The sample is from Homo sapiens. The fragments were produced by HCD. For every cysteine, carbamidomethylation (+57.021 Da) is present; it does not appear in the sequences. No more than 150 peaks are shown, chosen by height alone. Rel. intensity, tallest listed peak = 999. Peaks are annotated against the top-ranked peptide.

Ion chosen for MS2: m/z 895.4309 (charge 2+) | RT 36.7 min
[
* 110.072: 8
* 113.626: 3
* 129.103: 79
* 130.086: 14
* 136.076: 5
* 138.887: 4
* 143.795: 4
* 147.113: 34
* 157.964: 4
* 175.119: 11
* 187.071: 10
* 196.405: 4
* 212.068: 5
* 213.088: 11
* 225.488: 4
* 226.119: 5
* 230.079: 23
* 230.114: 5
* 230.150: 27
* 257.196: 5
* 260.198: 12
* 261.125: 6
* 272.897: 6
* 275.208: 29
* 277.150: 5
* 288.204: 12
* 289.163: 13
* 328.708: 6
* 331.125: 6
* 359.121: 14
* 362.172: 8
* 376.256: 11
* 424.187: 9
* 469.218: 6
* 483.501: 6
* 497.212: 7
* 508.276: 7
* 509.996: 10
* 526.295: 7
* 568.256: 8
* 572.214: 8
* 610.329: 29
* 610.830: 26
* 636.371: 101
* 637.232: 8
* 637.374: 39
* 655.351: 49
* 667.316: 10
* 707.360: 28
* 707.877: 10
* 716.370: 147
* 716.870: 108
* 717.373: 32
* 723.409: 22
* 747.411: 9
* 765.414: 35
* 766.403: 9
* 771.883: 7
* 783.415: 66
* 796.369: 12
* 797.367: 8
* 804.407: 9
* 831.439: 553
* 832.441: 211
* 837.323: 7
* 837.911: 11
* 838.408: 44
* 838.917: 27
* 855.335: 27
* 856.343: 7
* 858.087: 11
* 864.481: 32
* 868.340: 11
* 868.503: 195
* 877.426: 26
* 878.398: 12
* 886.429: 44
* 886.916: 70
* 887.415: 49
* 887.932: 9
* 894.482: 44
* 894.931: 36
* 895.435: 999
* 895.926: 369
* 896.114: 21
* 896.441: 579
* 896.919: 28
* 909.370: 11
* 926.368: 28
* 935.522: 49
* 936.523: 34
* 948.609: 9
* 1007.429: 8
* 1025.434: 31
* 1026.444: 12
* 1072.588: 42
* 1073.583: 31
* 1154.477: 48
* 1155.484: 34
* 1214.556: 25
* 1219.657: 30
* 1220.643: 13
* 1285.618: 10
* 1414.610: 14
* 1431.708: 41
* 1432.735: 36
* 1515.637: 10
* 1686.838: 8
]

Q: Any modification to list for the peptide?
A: Yes. To report: deamidation on N1.

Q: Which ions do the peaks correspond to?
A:
ion	m/z
y1	147.113
y2	275.208
y3	376.256
y5	636.371
y6	765.414
y7	864.481
y8	935.522
y9	1072.588
y10	1219.657
y10^2	610.329
y12	1431.708
y12^2	716.370
y15^2	837.911
b3	230.079
b4	359.121
b8	855.335
b9	926.368
b10	1025.434
b11	1154.477
b13	1414.610
b14	1515.637
y1-H2O	129.103
y1-NH3	130.086
y2-H2O	257.196
y6-H2O	747.411
y12-H2O^2	707.360
y13-H2O^2	771.883
b3-H2O	212.068
b8-H2O	837.323
b10-H2O	1007.429
a4	331.125
prec-H2O^2	886.429
prec-NH3^2	886.916
int(GE)	187.071
int(PD)	213.088
int(TK)	230.150
int(PY)	261.125
int(PYT)	362.172
int(PDFH)	497.212
int(PDFHA)	568.256
immonium H	110.072
immonium Y	136.076
y10^2+i	610.830
y5+i	637.374
y12^2+i	716.870
y12^2+2i	717.373
b8+i	856.343
prec-NH3^2+i	887.415
y8+i	936.523
b10+i	1026.444
y9+i	1073.583
b11+i	1155.484

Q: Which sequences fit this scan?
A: N[Deamidated]GGEPDFHAVEPYTKK
ID confidence: 99%

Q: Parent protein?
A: Signal transducer and activator of transcription 1-alpha/beta (STAT1, P42224), residues 622 to 637.

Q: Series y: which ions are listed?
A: y1, y2, y3, y5, y6, y7, y8, y9, y10, y12 and y15.